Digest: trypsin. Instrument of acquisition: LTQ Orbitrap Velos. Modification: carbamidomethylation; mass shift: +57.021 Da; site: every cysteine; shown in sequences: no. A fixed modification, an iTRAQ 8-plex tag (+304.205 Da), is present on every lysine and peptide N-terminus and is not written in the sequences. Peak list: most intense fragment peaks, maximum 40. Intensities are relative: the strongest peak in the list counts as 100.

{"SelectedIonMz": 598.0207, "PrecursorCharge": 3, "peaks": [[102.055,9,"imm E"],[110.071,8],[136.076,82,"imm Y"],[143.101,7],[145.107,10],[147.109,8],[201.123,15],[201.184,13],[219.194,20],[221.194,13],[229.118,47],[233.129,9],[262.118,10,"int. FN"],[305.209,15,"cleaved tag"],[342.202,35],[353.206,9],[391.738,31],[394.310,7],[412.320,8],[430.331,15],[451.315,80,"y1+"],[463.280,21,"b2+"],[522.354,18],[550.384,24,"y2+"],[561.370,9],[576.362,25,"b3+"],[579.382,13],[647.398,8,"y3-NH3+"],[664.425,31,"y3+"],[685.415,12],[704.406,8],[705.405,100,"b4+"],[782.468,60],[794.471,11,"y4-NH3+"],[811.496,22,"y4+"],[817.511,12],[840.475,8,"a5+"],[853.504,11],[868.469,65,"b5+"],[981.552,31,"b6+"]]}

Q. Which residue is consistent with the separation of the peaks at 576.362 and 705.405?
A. Measured gap 129.043 versus residue mass 129.043: a match to glutamate (E).

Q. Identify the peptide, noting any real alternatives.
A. SAIEYLFNVK (near certain)

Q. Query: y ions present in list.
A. y1, y2, y3 and y4.

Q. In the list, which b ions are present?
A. b2, b3, b4, b5 and b6.

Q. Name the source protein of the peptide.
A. Large ribosomal subunit protein uL23c (rpl23, A0T0I0), residues 48 to 57.